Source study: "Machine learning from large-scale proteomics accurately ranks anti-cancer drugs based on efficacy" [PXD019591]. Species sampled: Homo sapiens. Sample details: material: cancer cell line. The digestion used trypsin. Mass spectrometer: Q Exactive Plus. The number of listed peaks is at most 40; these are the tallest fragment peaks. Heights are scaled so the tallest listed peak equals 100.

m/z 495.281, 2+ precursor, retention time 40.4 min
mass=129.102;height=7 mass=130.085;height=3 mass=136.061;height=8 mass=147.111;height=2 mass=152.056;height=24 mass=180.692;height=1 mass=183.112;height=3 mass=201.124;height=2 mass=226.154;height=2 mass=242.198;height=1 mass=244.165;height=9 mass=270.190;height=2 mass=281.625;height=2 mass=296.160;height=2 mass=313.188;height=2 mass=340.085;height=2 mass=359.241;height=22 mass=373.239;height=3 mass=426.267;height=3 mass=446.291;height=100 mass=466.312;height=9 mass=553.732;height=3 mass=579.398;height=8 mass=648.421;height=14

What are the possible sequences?
RIPVLS[+79.9663]PK
Certainty: firm

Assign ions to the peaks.
446.291 (precursor-H3PO4^2+) | 648.421 (b(6)-H3PO4) | 244.165 (y(2)) | 466.312 (b(4)) | 579.398 (b(5)) | 129.102 (y(1)-H2O) | 373.239 (b(7)-H3PO4^2+) | 130.085 (y(1)-NH3) | 426.267 (y(4)-H3PO4) | 226.154 (y(2)-H2O) | 270.190 (b(2)) | 313.188 (y(3)-H3PO4) | 147.111 (y(1)) | 242.198 (a(2))

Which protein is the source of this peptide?
Zinc finger CCCH domain-containing protein 14 (ZC3H14, Q6PJT7), residues 660 to 667.

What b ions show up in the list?
b2, b4 and b5.

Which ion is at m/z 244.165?
Peak at m/z 244.165, assigned y(2): the last 2 residues (PK), charge 1+.